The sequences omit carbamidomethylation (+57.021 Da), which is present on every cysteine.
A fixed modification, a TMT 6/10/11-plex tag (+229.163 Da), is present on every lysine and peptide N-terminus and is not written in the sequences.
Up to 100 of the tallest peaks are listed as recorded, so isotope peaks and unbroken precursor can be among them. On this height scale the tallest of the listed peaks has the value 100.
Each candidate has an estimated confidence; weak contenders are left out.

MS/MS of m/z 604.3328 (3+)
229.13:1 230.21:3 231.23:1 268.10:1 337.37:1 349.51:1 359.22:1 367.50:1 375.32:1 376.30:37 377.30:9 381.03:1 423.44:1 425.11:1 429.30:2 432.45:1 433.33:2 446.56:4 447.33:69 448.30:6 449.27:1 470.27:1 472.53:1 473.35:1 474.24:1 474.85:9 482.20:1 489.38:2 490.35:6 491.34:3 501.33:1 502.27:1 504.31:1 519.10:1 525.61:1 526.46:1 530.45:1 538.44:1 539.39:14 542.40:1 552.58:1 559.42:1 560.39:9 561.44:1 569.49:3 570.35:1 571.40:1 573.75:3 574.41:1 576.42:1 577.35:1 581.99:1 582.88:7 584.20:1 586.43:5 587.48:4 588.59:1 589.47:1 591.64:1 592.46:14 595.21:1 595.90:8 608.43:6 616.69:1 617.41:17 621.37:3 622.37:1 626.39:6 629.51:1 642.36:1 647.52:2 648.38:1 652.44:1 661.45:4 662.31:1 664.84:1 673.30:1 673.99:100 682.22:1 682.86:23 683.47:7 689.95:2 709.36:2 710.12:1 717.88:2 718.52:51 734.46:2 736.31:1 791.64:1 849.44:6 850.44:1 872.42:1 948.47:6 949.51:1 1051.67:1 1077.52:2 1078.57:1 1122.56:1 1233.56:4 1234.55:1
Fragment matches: 376.30 [y1], 447.33 [y2], 448.30 [y2 isotope], 474.85 [b6^2], 539.39 [b7^2], 560.39 [y3], 561.44 [y3 isotope], 573.75 [b8-H2O^2], 582.88 [b8^2], 617.41 [b9-H2O^2], 626.39 [b9^2], 673.99 [b10-H2O^2], 682.86 [b10^2], 717.88 [y11^2], 718.52 [b11^2], 849.44 [b5], 850.44 [b5 isotope], 948.47 [b6], 949.51 [b6 isotope], 1077.52 [b7], 1078.57 [b7 isotope], 1233.56 [b9-H2O], 1234.55 [b9-H2O isotope]
Sequence: FDDELVESSLAK (almost certain)
Theoretical neutral mass: 1809.9766 Da
Error: -0.0 ppm
Explained intensity: 74%
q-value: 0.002
Protein: Microspherule protein 1 (MCRS1, Q96EZ8)
Organism: Homo sapiens

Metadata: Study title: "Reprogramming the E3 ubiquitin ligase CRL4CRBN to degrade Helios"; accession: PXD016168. The origin of the sample is Homo sapiens. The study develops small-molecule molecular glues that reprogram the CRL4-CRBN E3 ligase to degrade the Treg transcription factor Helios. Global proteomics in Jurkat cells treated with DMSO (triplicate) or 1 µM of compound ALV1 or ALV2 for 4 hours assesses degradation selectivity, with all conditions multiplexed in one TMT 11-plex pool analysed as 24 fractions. Sample details: run type: fraction series; strain: Jurkat; material: cells; health: T-cell acute lymphoblastic leukemia cell line; time: 4 hours; tmt channels: vehicle (DMSO) x3, ALV1 1 µM, ALV2 1 µM; fraction: 5. Digestion of the proteins employed trypsin. The fragmentation method was CID, and the measurements were made on Orbitrap Fusion Lumos. Low-resolution MS/MS; allow 0.5 m/z on fragment masses.